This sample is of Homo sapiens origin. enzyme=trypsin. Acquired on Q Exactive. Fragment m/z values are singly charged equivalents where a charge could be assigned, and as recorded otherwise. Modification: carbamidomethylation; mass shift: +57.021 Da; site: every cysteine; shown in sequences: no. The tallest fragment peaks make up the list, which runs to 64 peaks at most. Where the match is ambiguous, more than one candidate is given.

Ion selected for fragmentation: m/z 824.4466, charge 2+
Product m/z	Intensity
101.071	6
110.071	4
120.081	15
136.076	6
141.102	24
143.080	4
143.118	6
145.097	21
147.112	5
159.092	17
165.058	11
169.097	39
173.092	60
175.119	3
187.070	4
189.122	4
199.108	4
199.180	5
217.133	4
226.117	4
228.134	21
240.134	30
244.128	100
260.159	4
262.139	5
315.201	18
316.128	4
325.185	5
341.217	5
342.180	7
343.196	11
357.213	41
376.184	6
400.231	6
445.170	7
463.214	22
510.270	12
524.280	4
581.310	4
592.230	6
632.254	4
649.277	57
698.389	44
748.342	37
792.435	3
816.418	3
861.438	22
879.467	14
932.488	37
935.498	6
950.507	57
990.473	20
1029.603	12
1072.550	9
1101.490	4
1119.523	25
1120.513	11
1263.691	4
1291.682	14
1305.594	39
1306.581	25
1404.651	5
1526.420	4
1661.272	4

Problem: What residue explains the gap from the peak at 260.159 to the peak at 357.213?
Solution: With a residue mass of 97.053, proline (P) matches the gap of 97.054.

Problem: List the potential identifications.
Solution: INLAAATHSAPPFPAAV (confidence 0.99)

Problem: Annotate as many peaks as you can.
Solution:
110.071  imm(H)
120.081  imm(F)
189.122  y2
226.117  int AAT-H2O
228.134  b2
240.134  int PAA
244.128  int AAT
260.159  y3
341.217  b3
342.180  int PPF
357.213  y4
510.270  int PPFPA
524.280  b11++
581.310  int PPFPAA
698.389  y7
792.435  b8
879.467  b9
932.488  b10-H2O
950.507  b10
1263.691  a13
1291.682  b13

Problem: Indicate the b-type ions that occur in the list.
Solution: b2, b3, b8, b9, b10, b11 and b13.

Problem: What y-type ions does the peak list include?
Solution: y2, y3, y4 and y7.